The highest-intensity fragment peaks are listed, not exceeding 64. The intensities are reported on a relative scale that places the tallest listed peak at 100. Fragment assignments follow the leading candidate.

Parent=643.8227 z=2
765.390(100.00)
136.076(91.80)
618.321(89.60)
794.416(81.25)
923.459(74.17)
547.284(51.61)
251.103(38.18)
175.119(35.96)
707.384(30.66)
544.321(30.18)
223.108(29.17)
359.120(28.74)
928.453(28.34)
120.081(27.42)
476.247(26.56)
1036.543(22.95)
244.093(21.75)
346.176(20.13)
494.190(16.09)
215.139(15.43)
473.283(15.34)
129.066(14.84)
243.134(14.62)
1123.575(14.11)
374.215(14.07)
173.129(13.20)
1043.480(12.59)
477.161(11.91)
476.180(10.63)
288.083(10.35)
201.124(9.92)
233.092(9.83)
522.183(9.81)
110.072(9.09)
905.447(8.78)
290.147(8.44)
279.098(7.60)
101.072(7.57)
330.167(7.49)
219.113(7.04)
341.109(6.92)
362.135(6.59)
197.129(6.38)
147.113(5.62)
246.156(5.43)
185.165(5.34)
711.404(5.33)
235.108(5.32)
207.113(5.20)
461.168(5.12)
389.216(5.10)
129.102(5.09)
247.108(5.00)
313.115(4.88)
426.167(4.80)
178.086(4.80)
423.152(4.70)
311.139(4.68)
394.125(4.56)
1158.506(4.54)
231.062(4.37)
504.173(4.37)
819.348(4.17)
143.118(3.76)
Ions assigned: 175.119 y1, 246.156 y2, 374.215 y3, 473.283 y4, 544.321 y5, 707.384 y6, 794.416 y7, 923.459 y8, 1036.543 y9, 1123.575 y10, 251.103 b2, 905.447 y8-H2O, 233.092 b2-H2O, 346.176 b3-H2O, 223.108 a2, 173.129 internal SI-CO, 201.124 internal SI, 207.113 internal YA-CO, 215.139 internal IE-CO, 235.108 internal YA, 243.134 internal IE, 330.167 internal SIE, 101.072 immonium Q, 136.076 immonium Y
Best candidate: YSIESYAVQAR
Probability: 0.99
Molecular formula: C57H87N15O19 | Theoretical neutral mass: 1285.6303 Da | Error: +0.5 ppm | Intensity explained: 50% | Observed mass: 1285.631 Da | Order not shown by the fragments: none

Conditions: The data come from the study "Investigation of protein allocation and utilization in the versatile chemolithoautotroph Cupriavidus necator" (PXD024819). The sample was prepared from Cupriavidus necator H16. The sample: strain: H16 (DSM 428); genome: GCA_000009285.2; material: whole cells; setting: chemostat steady state; medium: minimal medium, ammonium limitation (fructose carbon source); dilution rate: 0.25 per hour. The digestion used trypsin. Setup: Q Exactive HF, HCD.